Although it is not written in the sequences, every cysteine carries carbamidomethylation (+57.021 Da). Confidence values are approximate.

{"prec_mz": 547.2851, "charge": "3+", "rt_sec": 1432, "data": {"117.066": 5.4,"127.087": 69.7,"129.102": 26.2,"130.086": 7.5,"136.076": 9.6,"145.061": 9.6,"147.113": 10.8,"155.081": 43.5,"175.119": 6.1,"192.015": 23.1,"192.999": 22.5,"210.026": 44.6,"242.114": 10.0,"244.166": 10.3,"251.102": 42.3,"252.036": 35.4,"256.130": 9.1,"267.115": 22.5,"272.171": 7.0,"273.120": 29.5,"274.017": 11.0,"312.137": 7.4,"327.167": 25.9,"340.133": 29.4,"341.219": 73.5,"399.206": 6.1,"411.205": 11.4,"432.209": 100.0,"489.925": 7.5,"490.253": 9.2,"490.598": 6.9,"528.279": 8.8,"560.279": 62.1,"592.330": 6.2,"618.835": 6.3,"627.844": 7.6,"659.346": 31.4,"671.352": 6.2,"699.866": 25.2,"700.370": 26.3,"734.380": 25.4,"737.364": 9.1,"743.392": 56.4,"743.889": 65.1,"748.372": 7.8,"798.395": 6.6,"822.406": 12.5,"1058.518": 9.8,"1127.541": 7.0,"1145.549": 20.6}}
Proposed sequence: GPSGSASSRPGVSATPPK 0.99
PTMs: none | Calculated monoisotopic mass: 1638.8325 Da | Backbone bonds with an ion: 9 of 17 | Measured neutral mass: 1638.833 Da | Stretches of unproven order: G4-S5, S7-S13, A14-T15
Fragment annotation:
  127.087 a2
  129.102 y1-H2O
  130.086 y1-NH3
  147.113 y1
  155.081 b2
  242.114 b3
  244.166 y2
  341.219 y3
  528.279 y17+++
  592.330 y12++
  618.835 y13-H2O++
  627.844 y13++
  699.866 y15++
  700.370 y15++ 13C
  734.380 y16-H2O++
  743.392 y16++
  743.889 y16++ 13C
  1127.541 b13

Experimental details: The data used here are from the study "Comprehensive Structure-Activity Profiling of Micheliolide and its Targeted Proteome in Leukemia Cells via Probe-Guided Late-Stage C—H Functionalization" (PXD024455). Origin (species): Homo sapiens. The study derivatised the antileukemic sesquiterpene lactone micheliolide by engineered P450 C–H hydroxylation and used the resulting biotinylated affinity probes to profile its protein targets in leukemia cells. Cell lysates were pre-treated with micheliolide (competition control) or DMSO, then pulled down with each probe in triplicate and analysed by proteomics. Experimental condition: strain: M9-ENL1; material: cell lysate; extract: neutravidin pull-down with biotinylated micheliolide probe. The proteins had been digested by trypsin. Instrument: Q Exactive Plus, HCD.